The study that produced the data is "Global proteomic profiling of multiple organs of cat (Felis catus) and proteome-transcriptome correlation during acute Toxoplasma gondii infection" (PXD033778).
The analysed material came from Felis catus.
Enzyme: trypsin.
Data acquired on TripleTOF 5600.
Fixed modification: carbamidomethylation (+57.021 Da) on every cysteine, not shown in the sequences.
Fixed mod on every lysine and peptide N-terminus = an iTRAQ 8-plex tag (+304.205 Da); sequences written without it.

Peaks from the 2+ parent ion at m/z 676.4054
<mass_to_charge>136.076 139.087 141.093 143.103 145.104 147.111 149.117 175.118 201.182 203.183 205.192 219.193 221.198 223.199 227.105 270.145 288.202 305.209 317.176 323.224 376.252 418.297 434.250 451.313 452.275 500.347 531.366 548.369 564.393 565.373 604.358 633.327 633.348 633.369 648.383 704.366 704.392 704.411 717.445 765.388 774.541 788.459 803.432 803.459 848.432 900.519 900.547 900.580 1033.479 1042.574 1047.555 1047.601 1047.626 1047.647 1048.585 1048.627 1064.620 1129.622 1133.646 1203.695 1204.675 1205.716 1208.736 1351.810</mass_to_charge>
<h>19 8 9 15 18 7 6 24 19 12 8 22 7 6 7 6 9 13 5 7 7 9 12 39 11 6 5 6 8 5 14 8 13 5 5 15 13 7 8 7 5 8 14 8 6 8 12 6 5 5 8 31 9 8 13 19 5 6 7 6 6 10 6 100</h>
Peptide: FLGTEVLLR
Conf.: 70%
Competing matches: FPTVTTLIR (confidence 15%)
Fragment assignments under the best match:
- 175.12: y1
- 288.20: y2
- 500.35: y4
- 900.55: y8
- 452.28: b1
- 565.37: b2
- 1064.62: b7
- 1351.81: precursor
- 305.21: tag ion